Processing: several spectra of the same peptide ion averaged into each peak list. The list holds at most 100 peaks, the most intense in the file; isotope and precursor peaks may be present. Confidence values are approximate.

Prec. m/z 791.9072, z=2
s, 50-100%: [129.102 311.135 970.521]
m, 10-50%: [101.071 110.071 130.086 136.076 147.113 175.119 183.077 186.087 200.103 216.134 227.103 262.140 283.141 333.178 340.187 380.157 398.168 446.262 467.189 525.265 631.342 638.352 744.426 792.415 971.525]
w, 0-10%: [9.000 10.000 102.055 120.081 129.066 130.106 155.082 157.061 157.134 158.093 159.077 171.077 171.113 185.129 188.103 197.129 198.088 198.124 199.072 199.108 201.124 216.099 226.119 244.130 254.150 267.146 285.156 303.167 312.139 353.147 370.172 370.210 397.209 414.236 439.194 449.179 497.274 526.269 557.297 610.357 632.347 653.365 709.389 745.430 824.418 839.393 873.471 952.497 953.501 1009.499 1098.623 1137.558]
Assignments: y1 147.113 | y2 262.140 | y3 333.178 | y4 446.262 | y6 631.342 | y7 744.426 | y8 873.471 | y9 970.521 | y10 1098.623 | b2 183.077 | b3 311.135 | b4 398.168 | b8 839.393 | b10 1009.499 | b11 1137.558 | y1-H2O 129.102 | y1-NH3 130.086 | y2-H2O 244.130 | y5-NH3 557.297 | b4-H2O 380.157 | b5-H2O 467.189 | a2 155.082 | a3 283.141 | a4 370.172 | LA-CO internal 157.134 | GQ-CO internal 158.093 | IG internal 171.113 | LA internal 185.129 | GQ internal 186.087 | QS-CO internal 188.103 | QS-H2O internal 198.088 | SK-H2O internal 198.124 | PE-CO internal 199.108 | AQ internal 200.103 | QS internal 216.099 | SK internal 216.134 | PE internal 227.103 | SSK-H2O internal 285.156 | SSK internal 303.167 | PEI internal 340.187 | GQLA internal 370.210 | PEIG internal 397.209 | PEIGQ internal 525.265 | PEIGQL internal 638.352 | imm. Q 101.071 | imm. E 102.055 | y1-H2O isotope 130.106 | b3 isotope 312.139 | PEIGQ internal isotope 526.269 | y6 isotope 632.347 | y7 isotope 745.430 | y9 isotope 971.525
Leading candidate: Q[-17.0265]AQSSKPEIGQLADK, probability 99%
PTMs: cyclisation to pyroglutamate on Q1; Molecular formula: C67H111N19O25; Theoretical neutral mass: 1581.7999 Da; Explained intensity: 79%; Source protein: Copper-exporting P-type ATPase (copA, Q59385); Location: 421-435; Residues whose order the peaks leave open: Q1-A2

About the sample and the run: Sample species: Escherichia coli. Peptide fragmentation: HCD.